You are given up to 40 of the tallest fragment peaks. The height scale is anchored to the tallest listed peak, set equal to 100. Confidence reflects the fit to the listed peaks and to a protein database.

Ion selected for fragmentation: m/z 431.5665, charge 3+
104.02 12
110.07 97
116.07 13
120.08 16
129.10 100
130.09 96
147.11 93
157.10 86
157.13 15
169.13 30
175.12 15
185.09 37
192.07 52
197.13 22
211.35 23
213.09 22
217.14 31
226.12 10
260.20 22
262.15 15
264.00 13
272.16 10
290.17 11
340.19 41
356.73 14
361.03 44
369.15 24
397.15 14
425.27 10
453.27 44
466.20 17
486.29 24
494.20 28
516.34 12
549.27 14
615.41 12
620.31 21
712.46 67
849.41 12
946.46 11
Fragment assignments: y1 147.11; y2 260.20; y4 516.34; y5 615.41; y6 712.46; y6^2 356.73; b2 185.09; y1-H2O 129.10; y1-NH3 130.09; a2 157.10; PV-CO internal 169.13; PV internal 197.13; PD internal 213.09; PVE[Methyl] internal 340.19; DSGH internal 397.15; PVE[Methyl]L internal 453.27; PDSGH internal 494.20; imm(H) 110.07
Match: SPDSGHPVE[Methyl]LIK (prob. 90%)
Mods: methylation on E9; Chemical formula: C57H93N15O19; Error: +0.4 ppm; Bonds covered: 6 of 11; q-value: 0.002; Taxon: Bacillus subtilis; Observed mass: 1291.678 Da; Order not fixed by the main ion series: S1-P2, D3-H6, E9-L10

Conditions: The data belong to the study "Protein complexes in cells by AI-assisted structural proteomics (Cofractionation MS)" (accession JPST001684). This sample is of Bacillus subtilis subsp. subtilis str. 168 origin. Experimental condition: strain: 168. The digest was prepared with trypsin. For these measurements the instrument was Q Exactive.